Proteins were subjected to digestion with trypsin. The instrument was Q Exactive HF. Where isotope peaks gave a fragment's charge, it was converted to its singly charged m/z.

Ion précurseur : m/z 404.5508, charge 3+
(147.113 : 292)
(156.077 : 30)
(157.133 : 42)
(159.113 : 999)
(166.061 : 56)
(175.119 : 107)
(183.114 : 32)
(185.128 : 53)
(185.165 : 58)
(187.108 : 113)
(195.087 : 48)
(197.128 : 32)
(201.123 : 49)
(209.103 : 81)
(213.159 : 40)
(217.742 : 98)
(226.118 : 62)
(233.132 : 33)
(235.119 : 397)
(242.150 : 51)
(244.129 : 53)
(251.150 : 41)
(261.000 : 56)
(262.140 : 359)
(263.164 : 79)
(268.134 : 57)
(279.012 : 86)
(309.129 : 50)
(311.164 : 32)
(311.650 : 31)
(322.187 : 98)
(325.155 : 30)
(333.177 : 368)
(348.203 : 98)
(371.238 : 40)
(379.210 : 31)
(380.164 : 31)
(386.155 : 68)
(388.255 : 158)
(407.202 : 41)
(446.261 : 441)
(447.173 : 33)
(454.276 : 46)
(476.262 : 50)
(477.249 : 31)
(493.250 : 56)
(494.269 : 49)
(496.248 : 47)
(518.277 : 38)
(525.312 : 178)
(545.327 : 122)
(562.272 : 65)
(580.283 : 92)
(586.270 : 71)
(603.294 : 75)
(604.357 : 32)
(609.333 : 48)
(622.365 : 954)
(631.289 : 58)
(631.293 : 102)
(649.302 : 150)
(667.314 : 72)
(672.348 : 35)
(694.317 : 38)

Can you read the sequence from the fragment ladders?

Neutral precursor mass: 1210.631 Da, from m/z 404.5508 at charge 3+.

Stepping through the y ions from the C-terminus, beginning from water plus a proton (19.018):
y1 147.113: +128.095 = K
y2 262.140: +115.027 = D
y3 333.177: +71.037 = A
y4 446.261: +113.084 = L/I
y5 545.327: +99.066 = V
From the last y ion to the whole peptide (MH+): 666.31 = unidentified residues

b-ion series, N-terminus onward, starting at 1.007 (a proton):
b2 185.128: +184.121 = a mass that would fit A + L/I
b3 322.187: +137.059 = H
b4 379.210: +57.023 = G
b5 493.250: +114.040 = N
b6 580.283: +87.033 = S
b7 667.314: +87.031 = S

Sequence with mass gaps: <gap 184.121>HGNSSVLADK. Leu and Ile weigh the same, so both are written L.

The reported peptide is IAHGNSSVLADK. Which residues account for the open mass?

184.121 Da is IA, whose residues add up to 184.121.
Peptide mass: 1210.631 Da (calculated).

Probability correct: 99%
Peak identities: {"y1": 147.113, "a2": 157.133, "b2": 185.128, "y2-H2O": 244.129, "y2": 262.140, "int(HGN)": 309.129, "b3": 322.187, "b7-H2O^2": 325.155, "y3": 333.177, "b4": 379.210, "y4": 446.261, "b5": 493.250, "y5": 545.327, "b6-H2O": 562.272, "b6": 580.283, "b7-H2O": 649.302, "b7": 667.314}